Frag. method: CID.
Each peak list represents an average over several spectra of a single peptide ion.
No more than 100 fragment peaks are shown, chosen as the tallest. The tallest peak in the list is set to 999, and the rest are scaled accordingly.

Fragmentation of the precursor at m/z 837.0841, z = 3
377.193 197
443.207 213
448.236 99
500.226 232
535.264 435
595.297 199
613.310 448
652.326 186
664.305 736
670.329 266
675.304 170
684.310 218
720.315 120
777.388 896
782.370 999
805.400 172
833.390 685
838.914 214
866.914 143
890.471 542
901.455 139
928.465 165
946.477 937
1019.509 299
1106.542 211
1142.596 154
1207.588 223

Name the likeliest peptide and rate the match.
EIAEGIGYLPVC[+57.0215]TSELLESATEK
Match confidence: secure, 99%
Not ruled out: n/a

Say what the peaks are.
m/z 377.19: y3
m/z 443.21: b4
m/z 448.24: y4
m/z 500.23: b5
m/z 535.26: y5
m/z 595.30: b6-H2O
m/z 613.31: b6
m/z 652.33: b7-H2O
m/z 664.31: y6
m/z 670.33: b7
m/z 675.30: y12-H2O²⁺
m/z 684.31: y12²⁺
m/z 777.39: y7
m/z 782.37: y14²⁺
m/z 805.40: a8
m/z 833.39: b8
m/z 838.91: y15²⁺
m/z 890.47: y8
m/z 928.47: b9-H2O
m/z 946.48: b9
m/z 1019.51: y9
m/z 1106.54: y10
m/z 1142.60: b11
m/z 1207.59: y11